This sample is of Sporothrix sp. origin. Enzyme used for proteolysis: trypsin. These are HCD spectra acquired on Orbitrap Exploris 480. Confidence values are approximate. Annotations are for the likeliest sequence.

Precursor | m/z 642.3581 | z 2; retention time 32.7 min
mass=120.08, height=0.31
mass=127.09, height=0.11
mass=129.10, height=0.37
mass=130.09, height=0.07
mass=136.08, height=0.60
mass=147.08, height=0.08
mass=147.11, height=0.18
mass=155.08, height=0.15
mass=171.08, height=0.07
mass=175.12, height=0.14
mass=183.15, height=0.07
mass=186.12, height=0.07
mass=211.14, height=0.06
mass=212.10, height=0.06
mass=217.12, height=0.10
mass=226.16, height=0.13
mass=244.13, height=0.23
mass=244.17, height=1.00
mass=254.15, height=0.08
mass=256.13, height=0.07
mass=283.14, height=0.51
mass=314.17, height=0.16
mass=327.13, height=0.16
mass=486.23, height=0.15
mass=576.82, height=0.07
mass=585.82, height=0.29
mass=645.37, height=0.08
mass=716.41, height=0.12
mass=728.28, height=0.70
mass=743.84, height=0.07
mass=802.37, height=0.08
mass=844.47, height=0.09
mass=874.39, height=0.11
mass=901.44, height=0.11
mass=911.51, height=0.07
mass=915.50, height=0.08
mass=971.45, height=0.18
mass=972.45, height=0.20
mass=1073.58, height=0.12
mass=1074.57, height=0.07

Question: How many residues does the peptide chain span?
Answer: Length: 12 residues.

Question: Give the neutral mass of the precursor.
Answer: The m/z less the proton mass (1.00728), all multiplied by 2, is 1282.702 Da.

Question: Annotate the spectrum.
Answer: y11^2 585.82 | y1 175.12 | y10 1073.58 | y6 716.41 | y7 844.47 | y8 915.50 | y5 645.37 | a2 183.15 | y11-H2O^2 576.82 | b2 211.14

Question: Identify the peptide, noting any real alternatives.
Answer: IPGTAQATIQQR (prob. 99%)

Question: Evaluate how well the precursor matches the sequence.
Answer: Referenced to the computed m/z of 642.3570, the error is +1.8 ppm.

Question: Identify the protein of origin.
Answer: Transcription initiation factor TFIID subunit 1 histone acetyltransferase domain-containing protein (SEPCBS57363_003652, A0ABP0DRU8, Sporothrix epigloea), residues 271 to 282.

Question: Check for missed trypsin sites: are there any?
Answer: No, none.

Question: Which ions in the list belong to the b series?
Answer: b2.